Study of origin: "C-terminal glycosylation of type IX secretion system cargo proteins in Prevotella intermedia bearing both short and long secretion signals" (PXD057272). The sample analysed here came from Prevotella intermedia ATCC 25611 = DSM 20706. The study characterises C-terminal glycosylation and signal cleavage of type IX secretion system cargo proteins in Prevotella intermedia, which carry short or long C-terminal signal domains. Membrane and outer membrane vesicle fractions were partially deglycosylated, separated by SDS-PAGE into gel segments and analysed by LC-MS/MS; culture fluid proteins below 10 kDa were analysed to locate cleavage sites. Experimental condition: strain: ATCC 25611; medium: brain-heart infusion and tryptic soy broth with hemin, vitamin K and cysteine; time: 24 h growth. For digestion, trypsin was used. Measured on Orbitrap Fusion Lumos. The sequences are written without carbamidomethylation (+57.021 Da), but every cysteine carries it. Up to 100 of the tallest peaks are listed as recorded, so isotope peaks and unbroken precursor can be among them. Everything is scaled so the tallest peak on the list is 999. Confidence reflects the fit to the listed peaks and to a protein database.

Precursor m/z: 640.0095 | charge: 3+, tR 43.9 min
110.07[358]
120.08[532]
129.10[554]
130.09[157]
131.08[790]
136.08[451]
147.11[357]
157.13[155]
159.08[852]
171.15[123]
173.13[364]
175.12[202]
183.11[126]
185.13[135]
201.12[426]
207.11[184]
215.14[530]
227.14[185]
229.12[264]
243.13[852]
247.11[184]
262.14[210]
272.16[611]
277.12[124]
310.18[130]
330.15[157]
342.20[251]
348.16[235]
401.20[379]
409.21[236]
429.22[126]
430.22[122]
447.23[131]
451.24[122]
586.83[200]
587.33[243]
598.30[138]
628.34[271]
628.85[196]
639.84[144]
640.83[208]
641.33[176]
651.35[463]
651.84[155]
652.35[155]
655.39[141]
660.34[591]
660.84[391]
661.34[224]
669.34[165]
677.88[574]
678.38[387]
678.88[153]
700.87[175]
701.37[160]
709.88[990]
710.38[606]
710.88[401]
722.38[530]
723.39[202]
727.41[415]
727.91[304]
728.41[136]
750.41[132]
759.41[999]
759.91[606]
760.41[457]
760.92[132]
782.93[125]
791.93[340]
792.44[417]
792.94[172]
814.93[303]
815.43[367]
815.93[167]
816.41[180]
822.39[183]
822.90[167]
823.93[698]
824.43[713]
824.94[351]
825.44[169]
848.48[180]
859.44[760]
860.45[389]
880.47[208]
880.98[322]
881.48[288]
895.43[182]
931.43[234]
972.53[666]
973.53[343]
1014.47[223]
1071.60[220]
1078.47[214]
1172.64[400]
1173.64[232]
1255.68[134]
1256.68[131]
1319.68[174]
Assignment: SALEVVM[Oxidation]TVLHAGGKFDK
Confidence: 0.99
Chemical formula: C85H140N22O26S | Calculated mass: 1917.0030 Da | Backbone bonds with an ion: 14 of 17 | Organism: Prevotella intermedia | Order taken from the database: S1-A2, G13-K15
Matched peaks:
- H immonium, 110.07
- F immonium, 120.08
- y1-18, 129.10
- y1-17, 130.09
- a2, 131.08
- y1, 147.11
- internal AL-28, 157.13
- b2, 159.08
- internal AL, 185.13
- internal LE-28, 215.14
- internal EV, 229.12
- internal LE, 243.13
- internal VM[Oxidation], 247.11
- y2, 262.14
- b3, 272.16
- internal LEV, 342.20
- b4, 401.20
- y3, 409.21
- internal VVM[Oxidation]T, 447.23
- y11^2, 586.83
- y11^2 13C, 587.33
- y12-64^2, 628.34
- y12-64^2 13C, 628.85
- y6, 651.35
- y6 13C, 652.35
- y12^2, 660.34
- y12^2 13C, 660.84
- y12^2 13C2, 661.34
- y13-64^2, 677.88
- y13-64^2 13C, 678.38
- y13-64^2 13C2, 678.88
- y13-18^2, 700.87
- y13-18^2 13C, 701.37
- y13^2, 709.88
- y13^2 13C, 710.38
- y13^2 13C2, 710.88
- y7, 722.38
- y7 13C, 723.39
- y14-64^2, 727.41
- y14-64^2 13C, 727.91
- y14-64^2 13C2, 728.41
- y14-18^2, 750.41
- y14^2, 759.41
- y14^2 13C, 759.91
- y14^2 13C2, 760.41
- y14^2 13C3, 760.92
- y15-64^2, 791.93
- y15-64^2 13C, 792.44
- y15-64^2 13C2, 792.94
- y15-18^2, 814.93
- y15-18^2 13C, 815.43
- y15-18^2 13C2, 815.93
- y15^2, 823.93
- y15^2 13C, 824.43
- y15^2 13C2, 824.94
- y15^2 13C3, 825.44
- y16-64^2, 848.48
- y8, 859.44
- y8 13C, 860.45
- y16^2, 880.47
- y16^2 13C, 880.98
- y16^2 13C2, 881.48
- y9, 972.53
- y9 13C, 973.53
- y10, 1071.60
- y11, 1172.64
- y11 13C, 1173.64
- y12-64, 1255.68
- y12-64 13C, 1256.68
- y12, 1319.68
Likely co-fragmented peptide: TVM[Oxidation]DFAFFER (2+), giving y1 175.12, b2 201.12, b3 348.16, y4 598.30, y5 669.34, y6 816.41, y7 931.43, y8 1078.47